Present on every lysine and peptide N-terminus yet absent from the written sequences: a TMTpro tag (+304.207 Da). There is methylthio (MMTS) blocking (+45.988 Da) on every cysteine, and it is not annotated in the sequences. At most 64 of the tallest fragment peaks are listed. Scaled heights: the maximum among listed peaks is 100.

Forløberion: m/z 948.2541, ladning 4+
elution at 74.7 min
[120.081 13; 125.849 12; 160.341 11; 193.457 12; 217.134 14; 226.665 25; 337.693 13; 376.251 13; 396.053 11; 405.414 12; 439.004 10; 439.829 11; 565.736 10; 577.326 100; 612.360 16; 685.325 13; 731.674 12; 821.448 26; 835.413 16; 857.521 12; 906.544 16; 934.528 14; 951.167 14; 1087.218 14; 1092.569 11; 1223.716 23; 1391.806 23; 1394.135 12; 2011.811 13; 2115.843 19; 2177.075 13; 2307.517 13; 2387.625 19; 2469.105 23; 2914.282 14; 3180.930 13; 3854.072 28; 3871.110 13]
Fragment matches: 857.521 y7 | 1223.716 y11 | 612.360 y11(2+) | 1391.806 y13 | 376.251 b1 | 577.326 b3 | 821.448 b5 | 934.528 b6 | 120.081 Imm-F
First choice: ASNPFLPGGGPATGPSVTNPFQPAPPATLTLNQLR, probability 60%
Measured neutral mass: 3788.987 Da

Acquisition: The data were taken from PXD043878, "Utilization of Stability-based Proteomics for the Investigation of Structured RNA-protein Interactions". Organism(s): Homo sapiens. Sample conditions: strain: LNCaP; material: nuclear lysate. The proteins were cleaved with trypsin. These are HCD spectra acquired on Orbitrap Exploris 480.